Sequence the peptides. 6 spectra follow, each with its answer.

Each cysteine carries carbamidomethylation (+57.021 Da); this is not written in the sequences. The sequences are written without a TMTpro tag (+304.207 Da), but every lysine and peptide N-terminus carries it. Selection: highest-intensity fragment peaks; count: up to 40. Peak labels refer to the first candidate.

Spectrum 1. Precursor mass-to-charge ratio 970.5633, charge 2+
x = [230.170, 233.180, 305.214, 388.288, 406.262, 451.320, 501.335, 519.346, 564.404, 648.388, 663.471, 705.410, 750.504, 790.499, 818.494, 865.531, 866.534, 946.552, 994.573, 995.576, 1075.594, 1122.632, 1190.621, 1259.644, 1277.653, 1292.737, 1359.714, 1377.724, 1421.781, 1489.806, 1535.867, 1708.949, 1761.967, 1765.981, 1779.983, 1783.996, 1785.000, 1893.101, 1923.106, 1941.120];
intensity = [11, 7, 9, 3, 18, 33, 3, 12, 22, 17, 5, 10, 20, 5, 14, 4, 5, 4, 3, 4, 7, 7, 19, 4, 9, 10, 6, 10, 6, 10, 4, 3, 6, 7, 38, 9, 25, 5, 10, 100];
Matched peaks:
451.320,y1
564.404,y2
750.504,y4
1190.621,b8
406.262,b1
648.388,b3
818.494,b5
519.346,b2
705.410,b4
1292.737,y9
1489.806,b11
305.214,tag ion
1277.653,b9
1122.632,y7
1075.594,b7
1421.781,y10
663.471,y3
790.499,a5
946.552,b6
865.531,y5
1259.644,b9-H2O
994.573,y6
501.335,b2-H2O
Best candidate: TIEGLQEDSVLK, 99%
Modified residues: only the fixed ones
Calculated monoisotopic mass: 1939.1123 Da
Explained intensity: 49%
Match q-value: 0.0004
Neutral mass: 1939.112 Da
Order taken from the database: none

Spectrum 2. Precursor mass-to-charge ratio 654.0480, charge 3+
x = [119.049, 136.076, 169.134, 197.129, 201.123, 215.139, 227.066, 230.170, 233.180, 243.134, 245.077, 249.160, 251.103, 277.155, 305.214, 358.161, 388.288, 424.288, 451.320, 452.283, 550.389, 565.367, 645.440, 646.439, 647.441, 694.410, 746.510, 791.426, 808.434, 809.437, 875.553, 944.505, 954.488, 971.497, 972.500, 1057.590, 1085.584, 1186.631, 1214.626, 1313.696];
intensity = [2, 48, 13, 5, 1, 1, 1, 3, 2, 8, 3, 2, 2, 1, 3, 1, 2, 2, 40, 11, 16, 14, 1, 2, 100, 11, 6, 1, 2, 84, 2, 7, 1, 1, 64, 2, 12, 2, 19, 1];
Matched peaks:
647.441,y3
809.437,b4
972.500,b5
136.076,immonium Y
451.320,y1
1214.626,b7
550.389,y2
565.367,b2
169.134,internal VP-CO
1085.584,b6
694.410,b3
452.283,b1
243.134,internal IE
944.505,a5
746.510,y4
197.129,internal VP
305.214,tag ion
245.077,internal ED
1186.631,a7
875.553,y5
1057.590,a6
249.160,internal YL-CO
424.288,a1
954.488,b5-H2O
1313.696,b8
791.426,b4-H2O
215.139,internal IE-CO
277.155,internal YL
358.161,internal IED
227.066,internal ED-H2O
Best candidate: FIEDYLEVPVK, 99%
Modified residues: only the fixed ones
Calculated monoisotopic mass: 1959.1214 Da
Explained intensity: 96%
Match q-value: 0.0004
Neutral mass: 1959.122 Da
Order taken from the database: none

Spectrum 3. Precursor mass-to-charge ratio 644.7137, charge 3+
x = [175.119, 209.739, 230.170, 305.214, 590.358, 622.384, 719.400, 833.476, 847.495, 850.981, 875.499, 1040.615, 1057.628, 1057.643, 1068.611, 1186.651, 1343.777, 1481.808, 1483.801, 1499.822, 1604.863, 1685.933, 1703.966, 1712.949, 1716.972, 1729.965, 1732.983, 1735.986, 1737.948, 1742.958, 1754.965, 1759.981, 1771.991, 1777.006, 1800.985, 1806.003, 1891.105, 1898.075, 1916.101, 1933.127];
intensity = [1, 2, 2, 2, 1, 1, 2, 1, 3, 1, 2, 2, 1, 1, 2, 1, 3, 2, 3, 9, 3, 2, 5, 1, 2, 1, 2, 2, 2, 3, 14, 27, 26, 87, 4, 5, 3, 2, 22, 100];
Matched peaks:
847.495,y5
875.499,b4
719.400,b3
305.214,tag ion
1481.808,b10
1068.611,b6-NH3
622.384,y3
590.358,b2
1057.628,y7
Best candidate: REERPLPQGNK, 90%
Modified residues: only the fixed ones
Calculated monoisotopic mass: 1931.1198 Da
Explained intensity: 4%
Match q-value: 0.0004
Neutral mass: 1931.119 Da
Order taken from the database: R1-E2, P5-L6, P7-Q8, G9-N10

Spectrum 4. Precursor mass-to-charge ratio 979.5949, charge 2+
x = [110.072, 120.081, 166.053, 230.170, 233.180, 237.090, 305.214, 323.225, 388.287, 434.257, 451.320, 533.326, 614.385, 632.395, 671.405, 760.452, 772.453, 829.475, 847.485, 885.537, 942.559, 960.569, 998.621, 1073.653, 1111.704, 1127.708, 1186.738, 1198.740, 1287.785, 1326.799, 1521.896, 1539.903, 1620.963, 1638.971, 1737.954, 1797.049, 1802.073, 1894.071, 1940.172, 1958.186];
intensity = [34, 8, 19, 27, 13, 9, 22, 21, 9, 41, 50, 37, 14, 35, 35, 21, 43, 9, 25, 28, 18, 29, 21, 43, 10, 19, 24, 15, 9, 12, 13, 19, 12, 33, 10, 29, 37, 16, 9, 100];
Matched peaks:
1958.186,prec
451.320,y1
772.453,y4
1073.653,b7
434.257,b1
533.326,b2
671.405,y3
632.395,b3
960.569,b6
885.537,y5
847.485,b5
1186.738,b8
305.214,tag ion
760.452,b4
998.621,y6
942.559,b6-H2O
1198.740,y8
614.385,y2
1326.799,y9
1111.704,y7
829.475,b5-H2O
1287.785,b9
Best candidate: EVVQSLLLTGYK, 99%
Modified residues: only the fixed ones
Calculated monoisotopic mass: 1957.1745 Da
Explained intensity: 65%
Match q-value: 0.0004
Neutral mass: 1957.175 Da
Order taken from the database: none

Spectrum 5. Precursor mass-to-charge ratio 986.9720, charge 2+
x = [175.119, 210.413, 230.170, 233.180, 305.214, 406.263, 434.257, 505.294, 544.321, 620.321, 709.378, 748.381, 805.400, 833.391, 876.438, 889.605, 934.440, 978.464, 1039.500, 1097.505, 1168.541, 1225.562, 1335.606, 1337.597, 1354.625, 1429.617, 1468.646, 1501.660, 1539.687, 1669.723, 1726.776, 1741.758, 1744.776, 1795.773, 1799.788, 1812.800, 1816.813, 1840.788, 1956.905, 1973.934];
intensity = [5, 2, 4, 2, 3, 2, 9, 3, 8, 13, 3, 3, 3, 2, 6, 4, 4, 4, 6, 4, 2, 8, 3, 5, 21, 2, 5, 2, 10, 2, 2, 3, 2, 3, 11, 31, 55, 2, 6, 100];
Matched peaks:
620.321,b3
1539.687,y14
434.257,b1
544.321,y5
1225.562,y11
876.438,b6
1039.500,b7
175.119,y1
1468.646,y13
934.440,y8
978.464,prec-NH3^2
1097.505,y9
1335.606,y12-H2O
505.294,b2
748.381,b4
305.214,tag ion
805.400,b5
1429.617,b10
406.263,a1
833.391,y7
1168.541,y10
Best candidate: EADQGAYTCEAINAR, 99%
Modified residues: only the fixed ones
Calculated monoisotopic mass: 1971.9281 Da
Explained intensity: 29%
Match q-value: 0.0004
Neutral mass: 1971.929 Da
Order taken from the database: C9-E10, A11-A14

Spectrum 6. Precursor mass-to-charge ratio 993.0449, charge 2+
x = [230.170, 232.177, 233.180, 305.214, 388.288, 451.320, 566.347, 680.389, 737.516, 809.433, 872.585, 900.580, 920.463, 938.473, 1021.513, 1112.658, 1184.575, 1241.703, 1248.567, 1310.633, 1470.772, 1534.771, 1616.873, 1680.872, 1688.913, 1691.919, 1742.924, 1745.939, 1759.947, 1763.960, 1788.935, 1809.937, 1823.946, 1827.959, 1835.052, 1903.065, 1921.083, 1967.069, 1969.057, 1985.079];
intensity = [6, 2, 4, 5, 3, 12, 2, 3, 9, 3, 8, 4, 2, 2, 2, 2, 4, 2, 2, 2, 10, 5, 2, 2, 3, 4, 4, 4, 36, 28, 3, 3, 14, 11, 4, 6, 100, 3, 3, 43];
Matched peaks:
1985.079,prec
451.320,y1
1470.772,b7-CH4SO
737.516,b1
872.585,a2
1534.771,b7
305.214,tag ion
1184.575,y7-CH4SO
900.580,b2
809.433,y4
680.389,y3
1021.513,y6-CH4SO
1112.658,b4-CH4SO
1241.703,b5-CH4SO
938.473,y5
566.347,y2
1248.567,y7
920.463,y5-H2O
Best candidate: KYM(ox)EENDK, 90%
Modified residues: oxidation on M3
Calculated monoisotopic mass: 1984.0757 Da
Explained intensity: 33%
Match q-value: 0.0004
Neutral mass: 1984.075 Da
Order taken from the database: none

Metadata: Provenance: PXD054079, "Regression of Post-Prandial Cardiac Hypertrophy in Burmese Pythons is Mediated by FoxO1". Source organism: Python bivittatus. The enzyme used for digestion was trypsin. Instrument | Q Exactive HF-X. These are deconvoluted peaks, so an ion of higher charge, the precursor included, can appear at its 1+ m/z.